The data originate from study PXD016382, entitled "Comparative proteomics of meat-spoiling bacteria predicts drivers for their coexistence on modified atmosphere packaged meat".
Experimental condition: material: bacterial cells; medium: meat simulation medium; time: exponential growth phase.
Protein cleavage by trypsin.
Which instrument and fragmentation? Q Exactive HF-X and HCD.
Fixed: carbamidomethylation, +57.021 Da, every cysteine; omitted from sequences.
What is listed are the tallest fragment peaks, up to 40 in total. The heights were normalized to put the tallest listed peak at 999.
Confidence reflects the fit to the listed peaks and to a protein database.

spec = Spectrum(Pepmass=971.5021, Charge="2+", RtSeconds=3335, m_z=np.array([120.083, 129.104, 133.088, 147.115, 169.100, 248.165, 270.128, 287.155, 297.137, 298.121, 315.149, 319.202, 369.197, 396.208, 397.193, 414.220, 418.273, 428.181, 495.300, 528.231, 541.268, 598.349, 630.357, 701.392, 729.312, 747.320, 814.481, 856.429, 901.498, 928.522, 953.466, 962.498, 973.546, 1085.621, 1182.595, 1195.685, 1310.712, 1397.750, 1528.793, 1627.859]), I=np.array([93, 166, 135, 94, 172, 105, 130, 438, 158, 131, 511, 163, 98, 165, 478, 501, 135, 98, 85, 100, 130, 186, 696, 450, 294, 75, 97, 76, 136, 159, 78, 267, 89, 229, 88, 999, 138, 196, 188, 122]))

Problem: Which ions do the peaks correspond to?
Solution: 147.115 y1; 248.165 y2; 319.202 y3; 418.273 y4; 630.357 y6; 701.392 y7; 814.481 y8; 928.522 y9; 1195.685 y12; 598.349 y12++; 1310.712 y13; 1397.750 y14; 1528.793 y15; 1627.859 y16; 315.149 b2; 414.220 b3; 747.320 b6; 129.104 y1-H2O; 297.137 b2-H2O; 298.121 b2-NH3; 396.208 b3-H2O; 397.193 b3-NH3; 528.231 b4-NH3; 729.312 b6-H2O; 287.155 a2; 962.498 precursor-H2O++; 169.100 internal AP; 495.300 internal PGLNI

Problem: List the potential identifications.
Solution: QWVMSDPGLNIAPDVATK
Confidence: 0.99
Other contenders: -

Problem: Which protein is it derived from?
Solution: Phosphotransacetylase (BTBSAS_100103, A0A291BVQ7, Brochothrix thermosphacta), residues 119 to 136.

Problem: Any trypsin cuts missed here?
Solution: No site was missed.

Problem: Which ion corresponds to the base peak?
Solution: For m/z 1195.685, the assignment is y12: the last 12 residues (PGLNIAPDVATK), charge 1+.

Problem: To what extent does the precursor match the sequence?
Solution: The m/z calculates to 971.4906, so the error is +11.9 ppm.